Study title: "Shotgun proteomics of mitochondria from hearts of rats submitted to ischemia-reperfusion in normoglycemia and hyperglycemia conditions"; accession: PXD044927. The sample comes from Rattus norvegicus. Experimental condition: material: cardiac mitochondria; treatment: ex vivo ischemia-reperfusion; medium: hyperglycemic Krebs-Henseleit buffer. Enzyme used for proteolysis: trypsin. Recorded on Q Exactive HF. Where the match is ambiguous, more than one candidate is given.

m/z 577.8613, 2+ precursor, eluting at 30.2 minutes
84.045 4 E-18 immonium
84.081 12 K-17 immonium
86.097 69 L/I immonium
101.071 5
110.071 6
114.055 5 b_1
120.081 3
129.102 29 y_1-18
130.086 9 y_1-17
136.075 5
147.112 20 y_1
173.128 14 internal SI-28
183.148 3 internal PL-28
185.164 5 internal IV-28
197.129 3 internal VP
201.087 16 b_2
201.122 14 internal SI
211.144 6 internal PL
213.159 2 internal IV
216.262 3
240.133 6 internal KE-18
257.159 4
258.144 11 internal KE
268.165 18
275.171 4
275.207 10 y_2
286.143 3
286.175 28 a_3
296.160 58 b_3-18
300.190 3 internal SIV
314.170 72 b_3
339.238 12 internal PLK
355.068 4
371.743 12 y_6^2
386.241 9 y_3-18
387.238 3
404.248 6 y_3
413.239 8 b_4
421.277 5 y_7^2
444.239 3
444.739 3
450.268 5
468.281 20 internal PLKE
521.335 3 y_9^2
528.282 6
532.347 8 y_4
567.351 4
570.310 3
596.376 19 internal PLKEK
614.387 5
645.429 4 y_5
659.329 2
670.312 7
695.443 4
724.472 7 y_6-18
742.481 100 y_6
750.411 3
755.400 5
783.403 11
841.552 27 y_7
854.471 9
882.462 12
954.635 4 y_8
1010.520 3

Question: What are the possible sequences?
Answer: [Acetyl]-ASIVPLKEKK
Match confidence: very high
Other candidates: none found